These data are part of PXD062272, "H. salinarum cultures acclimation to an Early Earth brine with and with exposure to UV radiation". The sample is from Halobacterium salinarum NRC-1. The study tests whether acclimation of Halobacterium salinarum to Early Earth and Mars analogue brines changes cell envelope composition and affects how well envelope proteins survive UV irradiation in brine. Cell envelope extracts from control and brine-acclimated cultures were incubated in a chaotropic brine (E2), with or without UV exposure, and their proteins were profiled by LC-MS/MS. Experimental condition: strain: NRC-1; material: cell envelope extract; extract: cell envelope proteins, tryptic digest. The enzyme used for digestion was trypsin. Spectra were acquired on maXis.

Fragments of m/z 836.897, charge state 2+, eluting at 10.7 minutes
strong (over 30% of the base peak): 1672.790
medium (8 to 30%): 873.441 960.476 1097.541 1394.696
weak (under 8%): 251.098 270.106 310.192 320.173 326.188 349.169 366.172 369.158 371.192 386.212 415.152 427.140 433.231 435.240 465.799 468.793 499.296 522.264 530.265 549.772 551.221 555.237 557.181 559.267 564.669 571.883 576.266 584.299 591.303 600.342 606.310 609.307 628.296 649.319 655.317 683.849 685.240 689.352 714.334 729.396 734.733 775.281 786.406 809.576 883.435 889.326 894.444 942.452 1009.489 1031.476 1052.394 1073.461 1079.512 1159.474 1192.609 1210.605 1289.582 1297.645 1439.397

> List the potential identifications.
YDPSLHSSGETLPGGR (confidence 99%)

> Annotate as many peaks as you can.
251.098 [a2], 386.212 [y4], 499.296 [y5], 522.264 [PSLHS internal], 576.266 [b5], 600.342 [y6], 649.319 [y13++], 689.352 [y14-NH3++], 729.396 [y7], 786.406 [y8], 873.441 [y9], 942.452 [y10-H2O], 960.476 [y10], 1073.461 [b10], 1079.512 [y11-H2O], 1097.541 [y11], 1192.609 [y12-H2O], 1210.605 [y12], 1297.645 [y13], 1394.696 [y14], 1672.790 [parent]